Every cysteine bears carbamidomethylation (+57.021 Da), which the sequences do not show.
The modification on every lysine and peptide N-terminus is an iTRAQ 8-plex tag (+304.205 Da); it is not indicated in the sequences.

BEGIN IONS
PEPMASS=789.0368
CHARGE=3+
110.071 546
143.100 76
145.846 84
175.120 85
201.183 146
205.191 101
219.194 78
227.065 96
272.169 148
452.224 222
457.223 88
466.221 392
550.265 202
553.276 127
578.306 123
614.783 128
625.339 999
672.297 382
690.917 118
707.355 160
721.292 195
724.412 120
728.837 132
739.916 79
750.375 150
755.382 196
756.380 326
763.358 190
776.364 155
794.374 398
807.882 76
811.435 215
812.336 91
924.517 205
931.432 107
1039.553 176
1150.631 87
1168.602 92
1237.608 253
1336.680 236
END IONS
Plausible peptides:
1) TGDESHVS(+79.97)EDLSVPQQPR [99%]
Chemical formula: C88[13C]7H154N28[15N]O39P
Matched intensity: 77%
Cleavages seen: 12 of 17
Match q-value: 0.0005
Source protein: Ankyrin repeat protein (PHATRDRAFT_48543, B7G7M0)
Protein positions: 66-83
Observed mass: 2364.089 Da
Stretches of unproven order: T1-D3, V7-S8, P14-Q16
Annotation:
| m/z | ion |
|---|---|
| 625.339 | y5 |
| 110.071 | imm(H) |
| 794.374 | b5 |
| 466.221 | b6++ |
| 672.297 | b10-H3PO4++ |
| 756.380 | parent-H3PO4+++ |
| 1237.608 | y11-H3PO4 |
| 1336.680 | y12-H3PO4 |
| 811.435 | y7 |
| 924.517 | y8 |
| 550.265 | b8-H3PO4++ |
| 721.292 | b10++ |
| 1039.553 | y9 |
| 707.355 | b4 |
| 776.364 | b5-H2O |
| 272.169 | y2 |
| 728.837 | b11-H3PO4++ |
| 614.783 | b9-H3PO4++ |
| 578.306 | b3 |
| 724.412 | y6 |
| 931.432 | b6 |
| 1168.602 | y10 |
| 812.336 | b12-H2O++ |
| 457.223 | b6-H2O++ |
| 175.120 | y1 |

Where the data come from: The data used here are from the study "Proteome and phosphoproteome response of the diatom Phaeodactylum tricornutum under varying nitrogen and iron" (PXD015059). The material is from Phaeodactylum tricornutum. Trypsin digestion, iTRAQ 8-plex labelling, fractionation, IMAC phosphopeptide enrichment for phospho runs, LC-MS/MS on LTQ Orbitrap Velos or Velos Pro. Proteins were subjected to digestion with trypsin. For these measurements the instrument was LTQ Orbitrap Velos.